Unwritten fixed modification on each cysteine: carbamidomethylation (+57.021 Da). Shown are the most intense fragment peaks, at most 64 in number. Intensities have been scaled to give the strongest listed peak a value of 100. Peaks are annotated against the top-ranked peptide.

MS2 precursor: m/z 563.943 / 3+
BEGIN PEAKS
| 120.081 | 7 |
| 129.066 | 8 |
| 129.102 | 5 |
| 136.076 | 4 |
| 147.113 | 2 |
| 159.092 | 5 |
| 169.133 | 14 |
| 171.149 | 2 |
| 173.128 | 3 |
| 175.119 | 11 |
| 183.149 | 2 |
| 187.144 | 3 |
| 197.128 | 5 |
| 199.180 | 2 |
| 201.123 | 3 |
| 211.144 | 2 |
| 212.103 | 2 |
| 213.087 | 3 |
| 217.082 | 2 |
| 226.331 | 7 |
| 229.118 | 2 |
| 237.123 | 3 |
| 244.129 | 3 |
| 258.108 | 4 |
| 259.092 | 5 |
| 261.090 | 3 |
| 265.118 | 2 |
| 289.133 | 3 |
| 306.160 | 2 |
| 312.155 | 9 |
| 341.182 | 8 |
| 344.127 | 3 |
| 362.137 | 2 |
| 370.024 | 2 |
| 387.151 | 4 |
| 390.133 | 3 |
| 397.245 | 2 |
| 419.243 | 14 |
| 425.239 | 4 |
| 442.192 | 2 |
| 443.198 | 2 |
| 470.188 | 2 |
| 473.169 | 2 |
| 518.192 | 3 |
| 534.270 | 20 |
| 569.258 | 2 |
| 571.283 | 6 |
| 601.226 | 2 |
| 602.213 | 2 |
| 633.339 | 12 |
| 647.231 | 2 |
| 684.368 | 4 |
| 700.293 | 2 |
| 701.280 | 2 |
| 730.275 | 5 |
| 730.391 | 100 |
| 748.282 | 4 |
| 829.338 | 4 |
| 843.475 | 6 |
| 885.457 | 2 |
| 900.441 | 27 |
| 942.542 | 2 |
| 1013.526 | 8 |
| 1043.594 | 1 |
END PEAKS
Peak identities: 175.119 is y1 +R; 306.160 is y2 +M; 419.243 is y3 +I; 534.270 is y4 +D; 633.339 is y5 +V; 730.391 is y6 +P; 843.475 is y7 +I; 942.542 is y8 +V; 1043.594 is y9 +T; 129.066 is b2 +GA; 258.108 is b3 +E; 387.151 is b4 +E; 518.192 is b5 +M; 647.231 is b6 +E; 748.282 is b7 +T; 289.133 is y2-NH3; 730.275 is b7-H2O; 829.338 is b8-H2O; 169.133 is int PV-CO; 173.128 is int TV-CO; 183.149 is int IP-CO; 197.128 is int PV; 201.123 is int TV; 211.144 is int IP; 229.118 is int DI; 259.092 is int EE; 261.090 is int EM; 312.155 is int PVD; 344.127 is int MET-H2O; 362.137 is int MET; 390.133 is int EEM; 425.239 is int IPVD
Likeliest peptide: GAEEMETVIPVDIMR (confidence 99%)
PTMs: none
Share of listed intensity explained: 67%
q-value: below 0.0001
Protein: Parkinson disease protein 7 homolog (Park7, O88767)
Species: Rattus norvegicus
Order not fixed by the main ion series: G1-A2

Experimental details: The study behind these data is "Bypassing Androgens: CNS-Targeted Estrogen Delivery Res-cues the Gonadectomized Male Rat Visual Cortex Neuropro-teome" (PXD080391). Biological source: Rattus norvegicus. The sample: strain: Brown Norway; material: visual cortex; treatment: orchiectomy. Proteins were cut into peptides with trypsin. Instrument for these spectra: Orbitrap Exploris 480.